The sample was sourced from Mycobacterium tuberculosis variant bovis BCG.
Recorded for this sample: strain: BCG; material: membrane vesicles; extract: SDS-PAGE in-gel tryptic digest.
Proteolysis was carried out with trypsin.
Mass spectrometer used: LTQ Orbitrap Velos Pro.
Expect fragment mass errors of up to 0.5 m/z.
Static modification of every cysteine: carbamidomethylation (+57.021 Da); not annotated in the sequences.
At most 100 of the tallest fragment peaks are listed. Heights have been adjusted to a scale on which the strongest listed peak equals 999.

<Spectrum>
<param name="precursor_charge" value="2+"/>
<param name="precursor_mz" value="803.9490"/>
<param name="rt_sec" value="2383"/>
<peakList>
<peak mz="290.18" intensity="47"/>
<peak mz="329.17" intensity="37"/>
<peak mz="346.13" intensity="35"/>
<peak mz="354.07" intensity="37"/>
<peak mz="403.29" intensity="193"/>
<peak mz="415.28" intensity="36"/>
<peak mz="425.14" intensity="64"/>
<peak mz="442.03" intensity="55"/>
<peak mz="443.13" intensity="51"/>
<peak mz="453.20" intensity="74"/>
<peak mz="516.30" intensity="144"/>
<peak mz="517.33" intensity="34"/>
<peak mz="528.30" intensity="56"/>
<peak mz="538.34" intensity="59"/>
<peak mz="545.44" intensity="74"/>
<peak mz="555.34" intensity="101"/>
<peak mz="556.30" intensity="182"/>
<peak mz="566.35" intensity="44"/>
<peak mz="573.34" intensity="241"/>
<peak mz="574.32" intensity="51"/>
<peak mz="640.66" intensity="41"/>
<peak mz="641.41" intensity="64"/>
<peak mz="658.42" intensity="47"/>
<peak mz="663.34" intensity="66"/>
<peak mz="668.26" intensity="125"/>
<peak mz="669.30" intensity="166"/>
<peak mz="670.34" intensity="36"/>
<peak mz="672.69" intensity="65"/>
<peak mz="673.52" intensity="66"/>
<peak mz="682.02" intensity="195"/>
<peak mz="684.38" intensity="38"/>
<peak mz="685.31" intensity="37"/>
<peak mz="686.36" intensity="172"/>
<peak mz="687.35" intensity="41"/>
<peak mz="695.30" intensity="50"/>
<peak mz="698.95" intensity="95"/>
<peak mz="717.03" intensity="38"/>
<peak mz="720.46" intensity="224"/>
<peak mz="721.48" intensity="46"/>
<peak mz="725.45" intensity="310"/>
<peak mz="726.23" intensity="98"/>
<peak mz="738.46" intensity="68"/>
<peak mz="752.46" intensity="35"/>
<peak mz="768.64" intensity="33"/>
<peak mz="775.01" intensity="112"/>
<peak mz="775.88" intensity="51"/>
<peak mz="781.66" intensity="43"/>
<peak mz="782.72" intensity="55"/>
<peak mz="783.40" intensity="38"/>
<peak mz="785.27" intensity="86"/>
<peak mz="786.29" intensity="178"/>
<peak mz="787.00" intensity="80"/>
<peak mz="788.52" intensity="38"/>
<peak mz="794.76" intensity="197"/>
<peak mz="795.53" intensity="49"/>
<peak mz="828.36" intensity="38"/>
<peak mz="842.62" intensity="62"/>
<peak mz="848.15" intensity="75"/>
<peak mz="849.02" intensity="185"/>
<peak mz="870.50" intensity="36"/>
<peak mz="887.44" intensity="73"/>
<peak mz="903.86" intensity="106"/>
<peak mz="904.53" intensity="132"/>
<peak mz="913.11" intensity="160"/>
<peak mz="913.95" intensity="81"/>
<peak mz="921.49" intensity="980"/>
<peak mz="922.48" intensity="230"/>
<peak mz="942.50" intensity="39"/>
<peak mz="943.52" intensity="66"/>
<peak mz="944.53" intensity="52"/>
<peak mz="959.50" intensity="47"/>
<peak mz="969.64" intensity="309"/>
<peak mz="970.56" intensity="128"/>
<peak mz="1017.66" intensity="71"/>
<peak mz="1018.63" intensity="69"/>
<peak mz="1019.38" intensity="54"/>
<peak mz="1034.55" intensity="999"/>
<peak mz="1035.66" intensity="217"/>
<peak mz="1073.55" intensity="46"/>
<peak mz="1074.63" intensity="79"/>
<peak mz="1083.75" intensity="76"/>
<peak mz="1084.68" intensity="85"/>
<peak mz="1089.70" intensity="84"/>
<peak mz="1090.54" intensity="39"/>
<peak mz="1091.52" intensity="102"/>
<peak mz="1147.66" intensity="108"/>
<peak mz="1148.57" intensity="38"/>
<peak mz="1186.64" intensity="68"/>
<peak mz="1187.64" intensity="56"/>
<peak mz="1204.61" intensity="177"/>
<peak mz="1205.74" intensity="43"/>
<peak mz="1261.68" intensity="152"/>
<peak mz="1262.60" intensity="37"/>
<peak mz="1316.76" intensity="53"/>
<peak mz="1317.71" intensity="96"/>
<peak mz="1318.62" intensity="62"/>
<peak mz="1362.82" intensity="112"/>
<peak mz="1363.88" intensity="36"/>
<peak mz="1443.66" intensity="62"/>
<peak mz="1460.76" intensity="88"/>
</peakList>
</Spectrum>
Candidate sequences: {"MLTNLINSGFILE[Methyl]K": "strong, 90%"}
Modified residues: methylation on E13; Theoretical neutral mass: 1605.8800 Da; Precursor mass error: +2.1 ppm; Bond coverage: 12 of 13; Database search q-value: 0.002; Protein's organism: Mycobacterium tuberculosis; Stretches of unproven order: N7-S8
Fragment matches: y2 = 290.18, b3 = 346.13, y3 = 403.29, y4 = 516.30, y4 M+1 = 517.33, b5-H2O = 555.34, b5-NH3 = 556.30, b5 = 573.34, a6 = 658.42, y5 = 663.34, b6-H2O = 668.26, b6-NH3 = 669.30, b6-NH3 M+1 = 670.34, y12++ = 682.02, b6 = 686.36, b6 M+1 = 687.35, y6 = 720.46, y6 M+1 = 721.48, y13++ = 738.46, b7-NH3 = 783.40, parent-H2O++ = 794.76, b8-NH3 = 870.50, b8 = 887.44, y8-NH3 = 904.53, y8 = 921.49, y8 M+1 = 922.48, y9 = 1034.55, y9 M+1 = 1035.66, b10-H2O = 1073.55, b10 = 1091.52, y10 = 1147.66, y10 M+1 = 1148.57, b11-H2O = 1186.64, b11 = 1204.61, b11 M+1 = 1205.74, y11 = 1261.68, y11 M+1 = 1262.60, b12 = 1317.71, b12 M+1 = 1318.62, y12 = 1362.82, y12 M+1 = 1363.88, b13-NH3 = 1443.66, b13 = 1460.76